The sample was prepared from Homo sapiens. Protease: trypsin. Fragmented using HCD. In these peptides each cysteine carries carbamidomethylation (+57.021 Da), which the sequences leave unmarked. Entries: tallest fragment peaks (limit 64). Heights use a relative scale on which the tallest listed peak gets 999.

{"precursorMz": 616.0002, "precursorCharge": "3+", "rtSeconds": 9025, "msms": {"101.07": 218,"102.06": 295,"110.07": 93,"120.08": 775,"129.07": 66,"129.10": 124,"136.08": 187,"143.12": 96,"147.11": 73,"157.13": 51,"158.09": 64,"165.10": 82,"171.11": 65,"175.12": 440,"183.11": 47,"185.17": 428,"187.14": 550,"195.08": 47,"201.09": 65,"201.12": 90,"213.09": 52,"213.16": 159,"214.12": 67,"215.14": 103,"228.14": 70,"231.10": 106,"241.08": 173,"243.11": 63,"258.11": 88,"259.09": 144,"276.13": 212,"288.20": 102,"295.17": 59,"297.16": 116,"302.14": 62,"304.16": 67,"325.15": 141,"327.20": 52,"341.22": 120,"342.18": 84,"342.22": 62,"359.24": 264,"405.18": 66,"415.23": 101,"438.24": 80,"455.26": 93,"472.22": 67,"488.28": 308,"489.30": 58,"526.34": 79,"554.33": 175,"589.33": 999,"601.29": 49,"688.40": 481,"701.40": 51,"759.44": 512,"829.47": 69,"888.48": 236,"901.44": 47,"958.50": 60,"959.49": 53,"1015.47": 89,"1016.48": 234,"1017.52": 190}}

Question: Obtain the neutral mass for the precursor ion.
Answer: Evaluating 3 × (m/z − 1.00728) gives 1844.979 Da.

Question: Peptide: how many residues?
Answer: The peptide is 17 residues long.

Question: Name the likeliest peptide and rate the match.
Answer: LVQGGVFQEEAVTEALR
Est. probability: 0.99

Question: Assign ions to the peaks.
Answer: 101.07 immonium Q, 102.06 immonium E, 120.08 immonium F, 143.12 internal-AV-28, 158.09 y1-17, 171.11 internal-AV, 175.12 y1, 183.11 internal-VT-18, 185.17 a2, 201.09 internal-EA, 201.12 internal-VT, 213.09 internal-TE-18, 213.16 b2, 214.12 internal-GGV, 228.14 internal-VQ, 231.10 internal-TE, 241.08 internal-EE-18, 243.11 internal-QGG, 258.11 internal-QE, 259.09 internal-EE, 276.13 internal-FQ, 288.20 y2, 295.17 y5^2+, 302.14 internal-TEA, 304.16 internal-GVF, 341.22 b3, 342.18 internal-VQGG, 342.22 y3-17, 359.24 y3, 405.18 internal-FQE, 438.24 b5-17, 455.26 b5, 488.28 y4, 526.34 a6, 554.33 b6, 589.33 y5, 688.40 y6, 701.40 b7, 759.44 y7, 829.47 b8, 888.48 y8, 958.50 b9, 1017.52 y9